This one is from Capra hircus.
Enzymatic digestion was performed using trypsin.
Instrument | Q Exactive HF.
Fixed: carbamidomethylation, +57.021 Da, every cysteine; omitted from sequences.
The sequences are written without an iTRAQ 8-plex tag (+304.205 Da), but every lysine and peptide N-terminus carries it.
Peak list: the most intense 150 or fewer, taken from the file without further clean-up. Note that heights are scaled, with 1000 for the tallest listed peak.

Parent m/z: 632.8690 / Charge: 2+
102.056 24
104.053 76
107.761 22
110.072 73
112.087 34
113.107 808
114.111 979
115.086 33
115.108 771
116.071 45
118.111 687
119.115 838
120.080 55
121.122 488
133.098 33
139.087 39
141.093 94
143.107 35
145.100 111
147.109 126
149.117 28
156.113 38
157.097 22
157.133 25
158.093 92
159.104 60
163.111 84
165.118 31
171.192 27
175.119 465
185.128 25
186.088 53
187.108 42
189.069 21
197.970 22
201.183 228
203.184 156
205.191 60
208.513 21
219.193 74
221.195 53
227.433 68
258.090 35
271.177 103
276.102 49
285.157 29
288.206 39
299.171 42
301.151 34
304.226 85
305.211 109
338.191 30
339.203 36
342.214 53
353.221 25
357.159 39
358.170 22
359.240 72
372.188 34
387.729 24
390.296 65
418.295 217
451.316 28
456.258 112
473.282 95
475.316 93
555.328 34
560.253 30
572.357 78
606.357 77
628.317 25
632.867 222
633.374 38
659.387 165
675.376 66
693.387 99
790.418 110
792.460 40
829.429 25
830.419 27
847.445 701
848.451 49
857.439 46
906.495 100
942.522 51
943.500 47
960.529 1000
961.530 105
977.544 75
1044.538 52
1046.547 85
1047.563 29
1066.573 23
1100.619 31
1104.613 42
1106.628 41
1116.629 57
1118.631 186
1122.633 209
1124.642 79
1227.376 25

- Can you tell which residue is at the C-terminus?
  That is arginine (R).

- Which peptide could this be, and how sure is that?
  IGMSVNAIR
Estimated probability: 99%
Alternatives: n/a

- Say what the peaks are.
  104.053 [immonium M], 112.087 [immonium R-NH3], 113.107 [tag reporter], 114.111 [tag reporter], 115.108 [tag reporter], 118.111 [tag reporter], 119.115 [tag reporter], 121.122 [tag reporter], 157.133 [AI-CO internal], 158.093 [y1-NH3], 175.119 [y1], 185.128 [AI internal], 186.088 [NA internal], 187.108 [SV internal], 189.069 [GM internal], 258.090 [GMS-H2O internal], 271.177 [y2-NH3], 276.102 [GMS internal], 285.157 [VNA internal], 288.206 [y2], 299.171 [NAI internal], 301.151 [SVN internal], 305.211 [tag ion], 342.214 [y3-NH3], 359.240 [y3], 372.188 [SVNA internal], 390.296 [a1], 418.295 [b1], 456.258 [y4-NH3], 473.282 [y4], 475.316 [b2], 555.328 [y5-NH3], 572.357 [y5], 606.357 [b3], 632.867 [precursor^2+], 633.374 [precursor^2+ M+1], 659.387 [y6], 675.376 [b4-H2O], 693.387 [b4], 790.418 [y7], 792.460 [b5], 829.429 [y8-H2O], 830.419 [y8-NH3], 847.445 [y8], 848.451 [y8 M+1], 906.495 [b6], 960.529 [b7-NH3], 961.530 [b7-NH3 M+1], 977.544 [b7]

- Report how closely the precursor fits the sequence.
  The calculated m/z is 632.8711, so the error is -3.3 ppm.

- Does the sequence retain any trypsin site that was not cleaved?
  No.

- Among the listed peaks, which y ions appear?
  y1, y2, y3, y4, y5, y6, y7 and y8.